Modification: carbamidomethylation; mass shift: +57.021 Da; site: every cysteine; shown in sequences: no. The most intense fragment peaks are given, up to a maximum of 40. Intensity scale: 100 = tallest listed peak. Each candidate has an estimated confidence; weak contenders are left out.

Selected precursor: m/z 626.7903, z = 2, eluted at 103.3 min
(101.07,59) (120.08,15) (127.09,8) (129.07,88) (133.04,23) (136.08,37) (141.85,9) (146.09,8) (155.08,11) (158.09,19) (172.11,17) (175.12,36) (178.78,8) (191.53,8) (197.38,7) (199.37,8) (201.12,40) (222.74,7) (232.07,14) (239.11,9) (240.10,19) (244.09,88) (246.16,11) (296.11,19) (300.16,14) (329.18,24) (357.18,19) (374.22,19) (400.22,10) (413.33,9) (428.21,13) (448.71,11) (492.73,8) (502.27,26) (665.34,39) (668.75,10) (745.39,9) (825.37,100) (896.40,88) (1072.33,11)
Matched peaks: 175.12 = y1 +R, 246.16 = y2 +A, 374.22 = y3 +Q, 502.27 = y4 +Q, 665.34 = y5 +Y, 825.37 = y6 +C, 896.40 = y7 +A, 448.71 = y7^2, 129.07 = b2 +GA, 244.09 = b3 +D, 357.18 = b4 +L, 428.21 = b5 +A, 158.09 = y1-NH3, 101.07 = a2, 329.18 = a4, 400.22 = a5, 232.07 = int(AC), 300.16 = int(ADL), 133.04 = immonium C(cam), 136.08 = immonium Y
Leading candidate: GADLACYQQAR 99%
Modified residues: only the fixed ones
Chemical formula: C51H81N17O18S
Calculated mass: 1251.5666 Da
Mass error: -0.5 ppm
Measured neutral mass: 1251.566 Da
Order not shown by the fragments: G1-A2

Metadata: The material is from Brugia malayi. Conditions of this sample: material: whole worms; time: adult male; treatment: PNGase F deglycosylation in 18O water; extract: total tryptic peptides (no enrichment). Proteolysis: trypsin. Mass spectrometer used: Q Exactive.